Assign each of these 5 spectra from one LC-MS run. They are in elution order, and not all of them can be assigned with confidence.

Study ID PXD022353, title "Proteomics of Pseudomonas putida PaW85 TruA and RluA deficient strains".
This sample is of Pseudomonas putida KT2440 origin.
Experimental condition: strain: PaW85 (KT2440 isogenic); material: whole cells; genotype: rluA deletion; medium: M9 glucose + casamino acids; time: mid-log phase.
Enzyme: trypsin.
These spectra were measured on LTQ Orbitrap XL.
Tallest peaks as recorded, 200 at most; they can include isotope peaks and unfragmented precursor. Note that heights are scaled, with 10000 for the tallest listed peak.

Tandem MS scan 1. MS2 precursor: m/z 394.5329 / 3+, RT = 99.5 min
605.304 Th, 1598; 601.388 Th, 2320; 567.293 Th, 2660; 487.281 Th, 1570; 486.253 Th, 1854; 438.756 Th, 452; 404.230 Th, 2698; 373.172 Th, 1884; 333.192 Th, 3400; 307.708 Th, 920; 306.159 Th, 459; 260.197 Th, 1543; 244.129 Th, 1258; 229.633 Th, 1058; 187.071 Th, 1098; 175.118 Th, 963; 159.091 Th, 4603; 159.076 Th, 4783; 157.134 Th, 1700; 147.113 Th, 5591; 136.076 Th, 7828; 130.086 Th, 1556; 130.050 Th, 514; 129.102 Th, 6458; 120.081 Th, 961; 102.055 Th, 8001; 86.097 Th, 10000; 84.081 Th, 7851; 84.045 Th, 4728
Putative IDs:
- KDEIEYAWK [0.99]
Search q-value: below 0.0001
Peaks accounted for:
84.045: immonium E-H2O
84.081: immonium K-NH3
86.097: immonium L/I
102.055: immonium E
129.102: y1-H2O
130.086: y1-NH3
136.076: immonium Y
147.113: y1
159.091: immonium W
244.129: b2
333.192: y2
373.172: b3
404.230: y3
486.253: b4
567.293: y4

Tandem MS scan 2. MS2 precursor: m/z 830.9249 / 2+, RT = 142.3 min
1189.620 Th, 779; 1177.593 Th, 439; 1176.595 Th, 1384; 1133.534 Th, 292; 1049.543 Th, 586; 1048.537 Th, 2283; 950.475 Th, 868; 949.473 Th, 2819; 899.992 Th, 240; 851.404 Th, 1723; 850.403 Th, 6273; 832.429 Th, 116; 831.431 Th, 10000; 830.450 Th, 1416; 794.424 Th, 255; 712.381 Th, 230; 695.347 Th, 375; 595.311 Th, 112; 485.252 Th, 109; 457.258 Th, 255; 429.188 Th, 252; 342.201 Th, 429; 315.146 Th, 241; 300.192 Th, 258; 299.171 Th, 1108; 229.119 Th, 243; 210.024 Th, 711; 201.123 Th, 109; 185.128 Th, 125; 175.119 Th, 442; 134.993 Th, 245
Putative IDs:
- LANWQVVPAGTEGYR [0.99]
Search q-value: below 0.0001
Peaks accounted for:
175.119: y1
185.128: b2
299.171: b3
315.146: int WQ
429.188: int NWQ
457.258: a4
485.252: b4
695.347: b6-NH3
712.381: b6
794.424: b7-NH3
850.403: y8
851.404: y8 iso1
949.473: y9
950.475: y9 iso1
1048.537: y10
1049.543: y10 iso1
1176.595: y11
1177.593: y11 iso1

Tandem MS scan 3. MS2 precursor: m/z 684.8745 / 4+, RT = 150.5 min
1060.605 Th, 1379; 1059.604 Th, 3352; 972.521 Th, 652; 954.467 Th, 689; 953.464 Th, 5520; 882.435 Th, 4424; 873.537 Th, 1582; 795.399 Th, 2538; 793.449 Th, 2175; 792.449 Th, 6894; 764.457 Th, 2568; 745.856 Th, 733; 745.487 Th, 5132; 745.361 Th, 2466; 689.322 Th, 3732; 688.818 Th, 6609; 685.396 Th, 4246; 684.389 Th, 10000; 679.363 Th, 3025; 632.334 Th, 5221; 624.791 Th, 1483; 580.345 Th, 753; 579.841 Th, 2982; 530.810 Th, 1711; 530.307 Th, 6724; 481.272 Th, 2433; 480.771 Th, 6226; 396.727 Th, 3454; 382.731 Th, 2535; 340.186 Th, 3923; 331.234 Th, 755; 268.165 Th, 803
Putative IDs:
- LRHSANIPAVVYGGNQDAQSLTILAK [0.90]
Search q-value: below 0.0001
Peaks accounted for:
268.165: int PAV
331.234: y3
340.186: b6++
396.727: b7++
480.771: b9++
481.272: b9++ iso1
530.307: b10++
530.810: b10++ iso1
579.841: b11++
580.345: b11++ iso1
679.363: b6
745.487: y7
764.457: a7
792.449: b7
793.449: b7 iso1
873.537: y8
1059.604: b10
1060.605: b10 iso1

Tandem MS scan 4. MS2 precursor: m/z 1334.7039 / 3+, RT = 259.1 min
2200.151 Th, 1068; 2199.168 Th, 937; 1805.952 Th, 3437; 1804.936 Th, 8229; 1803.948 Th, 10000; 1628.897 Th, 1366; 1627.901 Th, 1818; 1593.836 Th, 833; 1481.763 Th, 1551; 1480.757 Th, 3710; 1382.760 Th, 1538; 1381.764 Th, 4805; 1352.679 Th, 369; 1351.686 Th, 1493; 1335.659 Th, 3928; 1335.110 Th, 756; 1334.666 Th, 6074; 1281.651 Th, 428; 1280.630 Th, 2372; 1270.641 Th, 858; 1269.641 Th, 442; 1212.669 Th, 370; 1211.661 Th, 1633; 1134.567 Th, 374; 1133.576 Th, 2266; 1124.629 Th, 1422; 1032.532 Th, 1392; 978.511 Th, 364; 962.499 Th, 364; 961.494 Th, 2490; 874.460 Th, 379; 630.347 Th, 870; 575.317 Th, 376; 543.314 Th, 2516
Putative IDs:
- SKIIYTFTDEAPALATYSLLPIIEAFTASADIAVETR [0.90]
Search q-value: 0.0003
Peaks accounted for:
575.317: y5
874.460: y8
961.494: y9
962.499: y9 iso1
1032.532: y10
1133.576: y11
1269.641: b11
1280.630: y12
1351.686: y13
1352.679: y13 iso1
1480.757: y14
1481.763: y14 iso1
1593.836: y15
1803.948: y17
1804.936: y17 iso1
1805.952: y17 iso2
2199.168: b20

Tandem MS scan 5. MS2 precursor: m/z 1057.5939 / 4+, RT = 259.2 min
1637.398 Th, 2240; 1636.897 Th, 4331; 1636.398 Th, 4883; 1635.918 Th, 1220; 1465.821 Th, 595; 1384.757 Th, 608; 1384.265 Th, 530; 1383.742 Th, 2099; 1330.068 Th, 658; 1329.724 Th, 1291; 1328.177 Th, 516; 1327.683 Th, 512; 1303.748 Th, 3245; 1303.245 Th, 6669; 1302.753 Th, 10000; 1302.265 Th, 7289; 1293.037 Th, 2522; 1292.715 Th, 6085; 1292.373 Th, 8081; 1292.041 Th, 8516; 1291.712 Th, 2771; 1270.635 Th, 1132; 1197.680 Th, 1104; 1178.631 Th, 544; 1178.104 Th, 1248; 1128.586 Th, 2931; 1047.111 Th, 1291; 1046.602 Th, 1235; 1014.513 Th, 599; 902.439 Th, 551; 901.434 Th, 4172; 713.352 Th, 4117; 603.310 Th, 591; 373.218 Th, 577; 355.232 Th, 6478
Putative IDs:
- QLLPVYDKPMIYYPLSTLLLAGIRDILIISTPQDTPR [0.60]
Peaks accounted for:
355.232: b3
373.218: y3
603.310: int PVYDK
713.352: y6
901.434: y8
902.439: y8 iso1
1014.513: y9
1046.602: y19++
1047.111: y19++ iso1
1291.712: y34+++
1292.041: y34+++ iso1
1292.373: y34+++ iso2
1292.715: y34+++ iso3
1302.265: y24++
1635.918: y29++